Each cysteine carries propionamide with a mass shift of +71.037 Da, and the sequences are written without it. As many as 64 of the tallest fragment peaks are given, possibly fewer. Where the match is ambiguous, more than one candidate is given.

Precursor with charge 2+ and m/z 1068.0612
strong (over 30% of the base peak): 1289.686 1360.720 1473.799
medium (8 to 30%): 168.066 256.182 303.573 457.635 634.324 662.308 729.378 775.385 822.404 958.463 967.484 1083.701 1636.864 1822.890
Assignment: LAQGEYIAPEKIENIYQR
Probability: 90%
Chemical formula: C96H151N25O30
Calculated monoisotopic mass: 2134.1059 Da
Error: +0.9 ppm
Explained intensity: 70%
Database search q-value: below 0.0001
Protein match: Long-chain-fatty-acid--CoA ligase (ACSL1, A0AAA9TPD6)
Residues: 633-650
Fragment ions: 662.308 b6; 775.385 b7; 822.404 y6; 967.484 y16-17^2+; 1289.686 y10; 1360.720 y11; 1473.799 y12; 1636.864 y13

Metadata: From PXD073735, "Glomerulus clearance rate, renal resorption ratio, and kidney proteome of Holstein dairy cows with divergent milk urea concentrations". Sample from Bos taurus. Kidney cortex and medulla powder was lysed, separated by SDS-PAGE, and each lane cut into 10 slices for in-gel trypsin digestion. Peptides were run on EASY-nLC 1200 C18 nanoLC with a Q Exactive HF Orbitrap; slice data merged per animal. Experimental condition: strain: German Holstein; material: kidney cortex and medulla; medium: total mixed ration, 15% crude protein. For digestion, trypsin was used. Recorded on Q Exactive HF.